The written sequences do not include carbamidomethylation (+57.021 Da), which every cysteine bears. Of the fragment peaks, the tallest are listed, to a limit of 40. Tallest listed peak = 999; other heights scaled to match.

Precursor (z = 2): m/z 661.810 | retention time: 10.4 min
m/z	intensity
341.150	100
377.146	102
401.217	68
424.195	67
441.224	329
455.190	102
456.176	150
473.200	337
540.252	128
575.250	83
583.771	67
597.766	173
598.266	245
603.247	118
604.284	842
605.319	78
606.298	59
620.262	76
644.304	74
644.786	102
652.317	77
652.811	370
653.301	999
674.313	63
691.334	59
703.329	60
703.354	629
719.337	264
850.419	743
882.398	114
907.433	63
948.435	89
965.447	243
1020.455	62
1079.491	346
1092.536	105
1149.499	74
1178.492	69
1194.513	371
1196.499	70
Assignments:
m/z 441.224: y3 +HER
m/z 604.284: y4 +Y
m/z 703.354: y5 +V
m/z 850.419: y6 +F
m/z 965.447: y7 +D
m/z 1079.491: y8 +N
m/z 540.252: y8^2
m/z 1194.513: y9 +D
m/z 597.766: y9^2
m/z 473.200: b4
m/z 620.262: b5 +F
m/z 719.337: b6 +V
m/z 882.398: b7 +Y
m/z 424.195: y3-NH3
m/z 948.435: y7-NH3
m/z 341.150: b3-NH3
m/z 455.190: b4-H2O
m/z 456.176: b4-NH3
m/z 603.247: b5-NH3
m/z 652.811: parent-H2O^2
m/z 653.301: parent-NH3^2
m/z 377.146: NDF internal
m/z 598.266: y9^2 13C
Best candidate: KDNDFVYHER (confidence 99%)
Explained intensity: 85%
Cleavages seen: 7 of 9
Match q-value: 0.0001
Neutral mass: 1321.605 Da
Residues the ladder does not order: H8-R10

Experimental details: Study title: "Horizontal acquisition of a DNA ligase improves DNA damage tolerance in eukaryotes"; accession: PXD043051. Species: Adineta vaga. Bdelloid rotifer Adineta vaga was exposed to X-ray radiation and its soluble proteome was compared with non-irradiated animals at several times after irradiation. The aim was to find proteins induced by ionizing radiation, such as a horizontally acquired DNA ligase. The sample: material: whole animal soluble protein extract. The proteins had been digested by trypsin. Source instrument: timsTOF Pro.